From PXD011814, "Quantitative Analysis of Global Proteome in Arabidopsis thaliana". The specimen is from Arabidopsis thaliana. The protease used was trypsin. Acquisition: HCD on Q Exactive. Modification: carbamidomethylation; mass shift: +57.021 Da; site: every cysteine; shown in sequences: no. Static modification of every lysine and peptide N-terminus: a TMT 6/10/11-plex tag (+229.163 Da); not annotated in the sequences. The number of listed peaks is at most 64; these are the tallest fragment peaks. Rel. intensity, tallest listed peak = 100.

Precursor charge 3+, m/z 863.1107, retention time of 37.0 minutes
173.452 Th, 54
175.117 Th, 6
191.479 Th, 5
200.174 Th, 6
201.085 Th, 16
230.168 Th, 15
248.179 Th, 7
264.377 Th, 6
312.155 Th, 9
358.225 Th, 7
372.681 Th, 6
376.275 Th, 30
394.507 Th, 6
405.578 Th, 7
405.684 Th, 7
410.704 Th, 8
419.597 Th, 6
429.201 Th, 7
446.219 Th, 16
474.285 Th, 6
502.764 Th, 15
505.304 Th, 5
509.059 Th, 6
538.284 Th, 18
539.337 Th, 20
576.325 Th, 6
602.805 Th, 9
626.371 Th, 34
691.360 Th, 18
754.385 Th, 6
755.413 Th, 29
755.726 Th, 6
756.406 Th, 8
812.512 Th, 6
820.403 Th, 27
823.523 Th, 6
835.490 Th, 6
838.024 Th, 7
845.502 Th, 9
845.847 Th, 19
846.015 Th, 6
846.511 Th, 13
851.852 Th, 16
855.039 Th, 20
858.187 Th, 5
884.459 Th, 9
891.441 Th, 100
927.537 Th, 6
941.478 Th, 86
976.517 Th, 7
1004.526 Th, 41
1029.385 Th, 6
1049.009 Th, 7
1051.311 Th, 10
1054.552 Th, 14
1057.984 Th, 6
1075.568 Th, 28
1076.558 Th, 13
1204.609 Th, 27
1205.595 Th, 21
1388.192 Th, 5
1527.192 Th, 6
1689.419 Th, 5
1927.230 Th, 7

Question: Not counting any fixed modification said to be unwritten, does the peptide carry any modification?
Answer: No reportable modification.

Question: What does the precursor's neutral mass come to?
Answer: With 1.00728 as the proton mass, (m/z − 1.00728) × 3 = 2586.310 Da.

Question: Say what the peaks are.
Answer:
201.085,internal EA
230.168,tag ion
358.225,b1
376.275,y1
429.201,internal DEAI
539.337,y2
626.371,y3
691.360,b4
755.413,y4
820.403,b5
884.459,y5
891.441,b6
941.478,y6
1004.526,b7
1054.552,y7
1075.568,b8
1204.609,b9

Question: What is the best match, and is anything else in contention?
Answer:
* QAFDEAIAELDTLGEESYK (very high, 99%)

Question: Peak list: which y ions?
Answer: y1, y2, y3, y4, y5, y6 and y7.